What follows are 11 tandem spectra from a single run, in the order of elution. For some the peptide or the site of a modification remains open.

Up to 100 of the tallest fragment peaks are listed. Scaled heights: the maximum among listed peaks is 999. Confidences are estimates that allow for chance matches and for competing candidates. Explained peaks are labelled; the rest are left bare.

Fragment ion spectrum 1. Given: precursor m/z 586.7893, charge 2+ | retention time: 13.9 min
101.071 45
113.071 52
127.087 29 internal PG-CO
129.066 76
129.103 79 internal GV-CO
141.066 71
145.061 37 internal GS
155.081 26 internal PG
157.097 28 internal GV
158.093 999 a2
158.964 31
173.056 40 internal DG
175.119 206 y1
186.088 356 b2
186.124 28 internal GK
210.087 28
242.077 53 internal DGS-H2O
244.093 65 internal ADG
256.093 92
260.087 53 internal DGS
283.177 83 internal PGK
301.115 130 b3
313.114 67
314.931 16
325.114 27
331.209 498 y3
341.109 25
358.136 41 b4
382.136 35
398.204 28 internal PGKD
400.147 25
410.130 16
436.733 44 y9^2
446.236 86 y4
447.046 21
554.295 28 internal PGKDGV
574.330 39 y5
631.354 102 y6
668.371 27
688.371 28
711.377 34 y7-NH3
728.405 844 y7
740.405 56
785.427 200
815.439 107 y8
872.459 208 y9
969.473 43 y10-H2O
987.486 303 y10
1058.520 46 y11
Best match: [+57.0215]-GADGSPGKDGVR (probable, 85%); or something else (unlikely, 15%)
Cleavages seen: 10 of 11
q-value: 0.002
Source protein: Collagen type I alpha 1 chain (COL1A1, A0A9L0RB71)
Position in protein: 743-754
Species: Equus caballus

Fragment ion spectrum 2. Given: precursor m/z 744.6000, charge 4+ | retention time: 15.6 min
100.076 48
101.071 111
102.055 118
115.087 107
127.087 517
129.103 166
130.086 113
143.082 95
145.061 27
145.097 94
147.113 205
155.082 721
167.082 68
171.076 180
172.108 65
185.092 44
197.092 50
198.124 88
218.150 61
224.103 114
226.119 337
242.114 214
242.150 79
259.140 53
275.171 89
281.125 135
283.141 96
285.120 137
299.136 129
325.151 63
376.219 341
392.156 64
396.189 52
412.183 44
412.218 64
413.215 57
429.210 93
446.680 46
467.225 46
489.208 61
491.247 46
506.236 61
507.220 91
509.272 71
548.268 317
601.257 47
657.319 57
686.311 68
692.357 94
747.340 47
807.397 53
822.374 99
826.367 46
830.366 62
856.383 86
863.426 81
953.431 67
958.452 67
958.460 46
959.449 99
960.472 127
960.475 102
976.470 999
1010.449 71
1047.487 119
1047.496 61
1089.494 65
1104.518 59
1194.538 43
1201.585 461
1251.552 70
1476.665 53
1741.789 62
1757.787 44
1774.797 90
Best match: unknown

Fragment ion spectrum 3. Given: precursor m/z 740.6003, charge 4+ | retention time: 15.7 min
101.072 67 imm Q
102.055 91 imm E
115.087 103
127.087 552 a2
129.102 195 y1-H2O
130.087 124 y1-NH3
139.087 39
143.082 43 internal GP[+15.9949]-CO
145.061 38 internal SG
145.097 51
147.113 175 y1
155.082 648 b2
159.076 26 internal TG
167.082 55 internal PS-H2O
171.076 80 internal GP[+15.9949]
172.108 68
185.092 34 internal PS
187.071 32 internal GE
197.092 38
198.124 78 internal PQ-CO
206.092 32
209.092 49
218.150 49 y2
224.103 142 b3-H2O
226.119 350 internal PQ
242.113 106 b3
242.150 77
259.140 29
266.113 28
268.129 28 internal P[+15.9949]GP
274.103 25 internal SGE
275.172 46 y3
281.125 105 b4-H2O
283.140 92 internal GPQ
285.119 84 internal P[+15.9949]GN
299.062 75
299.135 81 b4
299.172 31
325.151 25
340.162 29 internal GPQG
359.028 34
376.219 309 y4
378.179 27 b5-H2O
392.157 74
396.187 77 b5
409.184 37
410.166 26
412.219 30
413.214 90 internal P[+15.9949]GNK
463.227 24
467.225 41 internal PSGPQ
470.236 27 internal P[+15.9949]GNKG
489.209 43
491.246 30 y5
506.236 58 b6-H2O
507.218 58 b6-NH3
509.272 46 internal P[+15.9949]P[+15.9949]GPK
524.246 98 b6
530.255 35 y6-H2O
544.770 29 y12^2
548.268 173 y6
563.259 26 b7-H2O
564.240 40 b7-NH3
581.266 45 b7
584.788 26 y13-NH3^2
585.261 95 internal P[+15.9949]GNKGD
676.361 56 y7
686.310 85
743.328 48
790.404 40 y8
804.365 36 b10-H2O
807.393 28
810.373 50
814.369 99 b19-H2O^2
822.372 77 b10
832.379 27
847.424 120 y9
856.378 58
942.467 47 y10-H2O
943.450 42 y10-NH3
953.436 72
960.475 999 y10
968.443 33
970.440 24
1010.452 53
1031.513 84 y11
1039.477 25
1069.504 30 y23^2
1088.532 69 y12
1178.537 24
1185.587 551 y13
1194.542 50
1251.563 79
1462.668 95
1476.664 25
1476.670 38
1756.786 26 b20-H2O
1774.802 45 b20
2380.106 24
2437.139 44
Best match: GPSGPQGPSGP[+15.9949]P[+15.9949]GPKGNSGEPGAP[+15.9949]GNKGDTGAK (unlikely, 35%); or GPSGPQGPSGPP[+15.9949]GP[+15.9949]KGNSGEPGAP[+15.9949]GNKGDTGAK (unlikely, 35%); or something else (unlikely, 30%)
The peaks do not settle the modification site.

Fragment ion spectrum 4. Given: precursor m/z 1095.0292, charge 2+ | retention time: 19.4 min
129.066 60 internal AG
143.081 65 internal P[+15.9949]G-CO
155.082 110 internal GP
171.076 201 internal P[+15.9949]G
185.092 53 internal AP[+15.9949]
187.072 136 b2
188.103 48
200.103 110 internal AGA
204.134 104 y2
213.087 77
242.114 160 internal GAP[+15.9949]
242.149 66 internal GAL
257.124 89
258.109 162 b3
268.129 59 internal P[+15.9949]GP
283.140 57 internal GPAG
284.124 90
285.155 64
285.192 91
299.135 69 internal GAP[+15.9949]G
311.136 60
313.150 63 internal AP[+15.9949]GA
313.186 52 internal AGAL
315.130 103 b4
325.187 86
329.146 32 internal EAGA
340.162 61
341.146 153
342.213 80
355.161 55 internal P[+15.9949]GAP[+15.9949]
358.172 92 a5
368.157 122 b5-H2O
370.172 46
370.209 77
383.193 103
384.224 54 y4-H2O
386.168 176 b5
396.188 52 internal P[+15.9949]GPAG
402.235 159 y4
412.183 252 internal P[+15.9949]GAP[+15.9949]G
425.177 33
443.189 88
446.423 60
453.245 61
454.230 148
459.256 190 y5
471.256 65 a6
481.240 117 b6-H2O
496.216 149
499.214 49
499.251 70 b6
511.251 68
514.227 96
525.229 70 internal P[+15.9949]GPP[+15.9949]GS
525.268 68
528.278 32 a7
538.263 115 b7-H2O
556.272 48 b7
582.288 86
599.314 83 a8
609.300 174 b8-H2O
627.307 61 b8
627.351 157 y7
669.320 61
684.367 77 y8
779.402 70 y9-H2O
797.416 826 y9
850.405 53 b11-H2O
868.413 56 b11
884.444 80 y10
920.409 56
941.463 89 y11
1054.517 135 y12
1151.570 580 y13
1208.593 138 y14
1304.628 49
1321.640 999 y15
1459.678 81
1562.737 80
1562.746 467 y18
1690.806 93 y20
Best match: GEAGALGAP[+15.9949]GAP[+15.9949]GPP[+15.9949]GSP[+15.9949]GPAGPTGK (likely, 70%); or something else (unlikely, 30%)

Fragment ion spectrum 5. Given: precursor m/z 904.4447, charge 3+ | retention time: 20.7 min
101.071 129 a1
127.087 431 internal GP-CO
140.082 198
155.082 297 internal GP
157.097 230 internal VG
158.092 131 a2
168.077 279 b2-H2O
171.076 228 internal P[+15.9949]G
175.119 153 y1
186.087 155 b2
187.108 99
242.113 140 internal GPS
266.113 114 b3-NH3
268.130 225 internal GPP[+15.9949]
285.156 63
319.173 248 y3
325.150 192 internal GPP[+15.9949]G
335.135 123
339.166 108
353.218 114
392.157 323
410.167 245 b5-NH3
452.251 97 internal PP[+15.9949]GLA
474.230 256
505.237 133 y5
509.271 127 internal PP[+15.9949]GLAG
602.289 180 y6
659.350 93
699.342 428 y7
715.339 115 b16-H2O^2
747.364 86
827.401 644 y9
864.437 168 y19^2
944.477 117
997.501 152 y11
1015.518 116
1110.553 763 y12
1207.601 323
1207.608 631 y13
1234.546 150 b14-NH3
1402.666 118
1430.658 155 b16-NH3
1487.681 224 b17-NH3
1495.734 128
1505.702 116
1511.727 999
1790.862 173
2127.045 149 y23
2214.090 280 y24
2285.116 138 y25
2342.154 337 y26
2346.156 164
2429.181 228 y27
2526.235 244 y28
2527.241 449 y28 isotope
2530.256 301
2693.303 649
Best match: QGPSGASGERGPP[+15.9949]GPVGPP[+15.9949]GLAGPPGESGR (likely, 70%); or something else (unlikely, 30%)

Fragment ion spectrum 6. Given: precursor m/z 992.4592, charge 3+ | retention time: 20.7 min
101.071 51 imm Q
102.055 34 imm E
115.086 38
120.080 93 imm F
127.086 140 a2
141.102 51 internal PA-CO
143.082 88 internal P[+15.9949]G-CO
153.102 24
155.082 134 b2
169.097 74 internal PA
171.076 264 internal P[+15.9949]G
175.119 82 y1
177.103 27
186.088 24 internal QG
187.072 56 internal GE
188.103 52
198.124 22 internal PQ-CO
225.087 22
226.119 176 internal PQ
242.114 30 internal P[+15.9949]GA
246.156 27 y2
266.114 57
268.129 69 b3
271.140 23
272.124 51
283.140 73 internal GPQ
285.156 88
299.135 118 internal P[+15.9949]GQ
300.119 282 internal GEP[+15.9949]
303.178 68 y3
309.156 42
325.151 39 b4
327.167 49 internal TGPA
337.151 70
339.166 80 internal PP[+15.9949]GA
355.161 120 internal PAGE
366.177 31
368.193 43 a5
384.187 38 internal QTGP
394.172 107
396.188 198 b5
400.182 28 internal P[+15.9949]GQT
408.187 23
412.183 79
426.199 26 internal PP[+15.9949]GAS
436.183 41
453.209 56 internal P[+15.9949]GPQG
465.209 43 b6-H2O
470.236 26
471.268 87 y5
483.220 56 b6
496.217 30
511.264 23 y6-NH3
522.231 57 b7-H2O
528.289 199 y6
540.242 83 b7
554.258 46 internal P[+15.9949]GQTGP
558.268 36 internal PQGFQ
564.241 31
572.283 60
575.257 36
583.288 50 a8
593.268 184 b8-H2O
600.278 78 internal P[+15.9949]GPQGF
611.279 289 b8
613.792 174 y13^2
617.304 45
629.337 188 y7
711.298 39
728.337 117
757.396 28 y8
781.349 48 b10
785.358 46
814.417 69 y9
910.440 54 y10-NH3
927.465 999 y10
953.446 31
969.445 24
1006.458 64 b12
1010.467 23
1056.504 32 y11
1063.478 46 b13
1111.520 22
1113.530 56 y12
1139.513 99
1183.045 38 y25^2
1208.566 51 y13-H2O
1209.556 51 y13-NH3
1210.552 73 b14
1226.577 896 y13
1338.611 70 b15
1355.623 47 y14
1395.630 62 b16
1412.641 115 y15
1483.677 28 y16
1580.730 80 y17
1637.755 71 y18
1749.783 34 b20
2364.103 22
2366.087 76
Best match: GPP[+15.9949]GASGAP[+15.9949]GPQGFQGPAGEP[+15.9949]GEP[+15.9949]GQTGPAGAR (likely, 70%); or something else (unlikely, 30%)

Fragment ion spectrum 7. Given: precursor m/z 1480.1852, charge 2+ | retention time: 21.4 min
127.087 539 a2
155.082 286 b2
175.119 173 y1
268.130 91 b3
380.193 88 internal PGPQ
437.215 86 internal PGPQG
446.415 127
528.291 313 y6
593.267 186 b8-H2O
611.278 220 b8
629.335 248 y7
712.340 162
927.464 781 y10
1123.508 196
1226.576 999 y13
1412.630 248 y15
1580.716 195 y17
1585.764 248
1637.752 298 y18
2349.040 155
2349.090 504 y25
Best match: GPP[+15.9949]GASGAPGPQGFQGPAGEP[+15.9949]GEP[+15.9949]GQTGPAGAR (unlikely, 25%); or something else (likely, 75%)

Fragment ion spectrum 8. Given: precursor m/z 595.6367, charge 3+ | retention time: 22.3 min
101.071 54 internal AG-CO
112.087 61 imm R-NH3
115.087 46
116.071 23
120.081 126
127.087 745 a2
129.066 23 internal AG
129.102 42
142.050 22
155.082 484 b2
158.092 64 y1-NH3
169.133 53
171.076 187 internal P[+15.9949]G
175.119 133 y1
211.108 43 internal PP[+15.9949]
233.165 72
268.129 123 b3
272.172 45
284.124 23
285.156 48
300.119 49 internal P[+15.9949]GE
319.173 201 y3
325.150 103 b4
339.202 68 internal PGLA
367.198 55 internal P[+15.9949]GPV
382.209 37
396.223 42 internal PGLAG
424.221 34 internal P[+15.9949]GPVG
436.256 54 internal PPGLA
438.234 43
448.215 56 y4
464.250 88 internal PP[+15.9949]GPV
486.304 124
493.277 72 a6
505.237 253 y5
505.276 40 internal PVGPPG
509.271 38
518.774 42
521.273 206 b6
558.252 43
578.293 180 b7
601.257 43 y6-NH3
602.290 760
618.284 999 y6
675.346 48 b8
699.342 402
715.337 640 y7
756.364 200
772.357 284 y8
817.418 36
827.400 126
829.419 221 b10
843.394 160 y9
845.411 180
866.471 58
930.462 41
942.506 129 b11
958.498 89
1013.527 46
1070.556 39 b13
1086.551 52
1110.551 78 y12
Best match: GPP[+15.9949]GPVGPPGLAGPP[+15.9949]GESGR (possible, 60%); or GP[+15.9949]PGPVGPPGLAGPP[+15.9949]GESGR (unlikely, 5%); or something else (unlikely, 35%)
The peaks do not settle the modification site.

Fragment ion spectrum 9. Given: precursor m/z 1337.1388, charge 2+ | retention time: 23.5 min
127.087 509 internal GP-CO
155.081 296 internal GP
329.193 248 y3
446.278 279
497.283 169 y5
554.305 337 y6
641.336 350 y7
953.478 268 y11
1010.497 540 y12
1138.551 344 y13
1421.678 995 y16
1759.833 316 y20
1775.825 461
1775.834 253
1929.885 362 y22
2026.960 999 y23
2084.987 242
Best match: GFSGLQGPP[+15.9949]GPPGSPGEQGPSGASGPAGPR (unlikely, 20%); or GFSGLQGPPGPP[+15.9949]GSPGEQGPSGASGPAGPR (unlikely, 15%); or something else (likely, 65%)
The peaks do not settle the modification site.

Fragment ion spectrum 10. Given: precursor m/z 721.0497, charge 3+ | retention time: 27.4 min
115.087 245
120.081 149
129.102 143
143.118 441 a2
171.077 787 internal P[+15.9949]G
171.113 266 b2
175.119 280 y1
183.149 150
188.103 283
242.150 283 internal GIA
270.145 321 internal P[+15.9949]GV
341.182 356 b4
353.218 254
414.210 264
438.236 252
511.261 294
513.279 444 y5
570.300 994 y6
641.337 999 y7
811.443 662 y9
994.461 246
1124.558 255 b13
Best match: GLP[+15.9949]GVAGSLGEP[+15.9949]GP[+15.9949]LGIAGPP[+15.9949]GAR (unlikely, 35%); or something else (likely, 65%)

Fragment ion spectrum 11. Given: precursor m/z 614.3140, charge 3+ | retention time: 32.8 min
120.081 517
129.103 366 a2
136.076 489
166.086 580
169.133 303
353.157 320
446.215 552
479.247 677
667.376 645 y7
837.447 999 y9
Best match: VGPP[+15.9949]GPSGNAGPP[+15.9949]GPP[+15.9949]GPVGK (unlikely, 30%); or something else (likely, 70%)

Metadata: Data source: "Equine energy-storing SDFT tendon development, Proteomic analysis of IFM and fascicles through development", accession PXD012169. organism=Equus caballus. Enzyme: trypsin. The experiment used Q Exactive as its mass spectrometer.